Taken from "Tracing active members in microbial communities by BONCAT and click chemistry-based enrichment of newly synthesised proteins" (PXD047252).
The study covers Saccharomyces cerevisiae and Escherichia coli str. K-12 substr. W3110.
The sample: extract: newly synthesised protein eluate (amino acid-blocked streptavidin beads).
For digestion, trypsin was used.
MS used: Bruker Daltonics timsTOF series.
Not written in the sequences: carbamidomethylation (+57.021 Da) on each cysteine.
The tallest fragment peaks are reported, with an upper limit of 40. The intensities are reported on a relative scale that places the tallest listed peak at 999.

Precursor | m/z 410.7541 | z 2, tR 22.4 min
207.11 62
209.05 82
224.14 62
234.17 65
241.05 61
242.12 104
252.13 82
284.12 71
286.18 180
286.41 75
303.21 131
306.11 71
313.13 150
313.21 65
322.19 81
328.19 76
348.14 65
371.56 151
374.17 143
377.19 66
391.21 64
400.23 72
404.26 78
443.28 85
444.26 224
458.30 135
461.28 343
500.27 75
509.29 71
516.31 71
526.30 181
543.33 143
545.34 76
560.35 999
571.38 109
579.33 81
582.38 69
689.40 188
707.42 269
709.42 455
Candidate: LFVGTKR (prob. 0.99)
Chemical formula: C38H65N11O9; Matched intensity: 47%; Backbone bonds with an ion: 5 of 6; Protein match: Small ribosomal subunit protein uS2 (rpsB, P0A7V2); Precursor neutral mass: 819.494 Da; Cleavage: one end was not made by the enzyme; Stretches of unproven order: K6-R7
Annotation:
286.18,y2-NH3
303.21,y2
404.26,y3
443.28,y4-H2O
444.26,y4-NH3
461.28,y4
543.33,y5-NH3
560.35,y5
689.40,y6-H2O
707.42,y6